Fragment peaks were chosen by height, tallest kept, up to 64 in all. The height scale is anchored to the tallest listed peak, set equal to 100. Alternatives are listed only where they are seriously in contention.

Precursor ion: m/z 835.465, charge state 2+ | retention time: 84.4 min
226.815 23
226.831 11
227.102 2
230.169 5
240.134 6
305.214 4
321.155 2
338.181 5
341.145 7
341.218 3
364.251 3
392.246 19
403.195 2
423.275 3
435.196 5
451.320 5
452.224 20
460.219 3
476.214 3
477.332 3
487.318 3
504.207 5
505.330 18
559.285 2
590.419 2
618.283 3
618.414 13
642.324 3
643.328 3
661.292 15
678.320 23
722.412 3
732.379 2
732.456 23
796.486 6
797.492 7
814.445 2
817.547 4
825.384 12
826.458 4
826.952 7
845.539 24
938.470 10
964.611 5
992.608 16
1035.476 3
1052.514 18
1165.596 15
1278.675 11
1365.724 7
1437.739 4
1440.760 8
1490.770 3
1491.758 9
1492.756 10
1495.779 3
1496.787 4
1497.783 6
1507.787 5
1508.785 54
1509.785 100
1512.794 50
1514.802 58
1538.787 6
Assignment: [+304.2071]-SIINLFPENYR 99%
Elemental formula: C71[13C]7H121N17[15N]2O21 | Matched intensity: 41% | Cleavages seen: 8 of 10 | Organism: Bdellovibrio bacteriovorus
Peak labels:
226.815 23 none
226.831 11 none
227.102 2 none
230.169 5 none
240.134 6 none
305.214 4 tag ion
321.155 2 y(2)-17
338.181 5 y(2)
341.145 7 internal PEN
341.218 3 internal IIN
364.251 3 a(1)
392.246 19 b(1)
403.195 2 none
423.275 3 none
435.196 5 y(3)-17
451.320 5 none
452.224 20 y(3)
460.219 3 none
476.214 3 none
477.332 3 a(2)
487.318 3 b(2)-18
504.207 5 internal PENY
505.330 18 b(2)
559.285 2 none
590.419 2 a(3)
618.283 3 none
618.414 13 b(3)
642.324 3 none
643.328 3 none
661.292 15 y(5)-17
678.320 23 y(5)
722.412 3 none
732.379 2 none
732.456 23 b(4)
796.486 6 none
797.492 7 none
814.445 2 none
817.547 4 a(5)
825.384 12 y(6)
826.458 4 precursor-18^2
826.952 7 precursor-17^2
845.539 24 b(5)
938.470 10 y(7)
964.611 5 a(6)
992.608 16 b(6)
1035.476 3 none
1052.514 18 y(8)
1165.596 15 y(9)
1278.675 11 y(10)
1365.724 7 none
1437.739 4 none
1440.760 8 none
1490.770 3 none
1491.758 9 none
1492.756 10 none
1495.779 3 none
1496.787 4 none
1497.783 6 none
1507.787 5 none
1508.785 54 none
1509.785 100 none
1512.794 50 none
1514.802 58 none
1538.787 6 none

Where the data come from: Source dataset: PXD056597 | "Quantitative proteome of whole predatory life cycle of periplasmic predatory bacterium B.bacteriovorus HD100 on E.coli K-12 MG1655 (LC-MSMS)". Species sampled: Bdellovibrio bacteriovorus HD100. The enzyme used for digestion was trypsin. Source instrument: Orbitrap Fusion Lumos.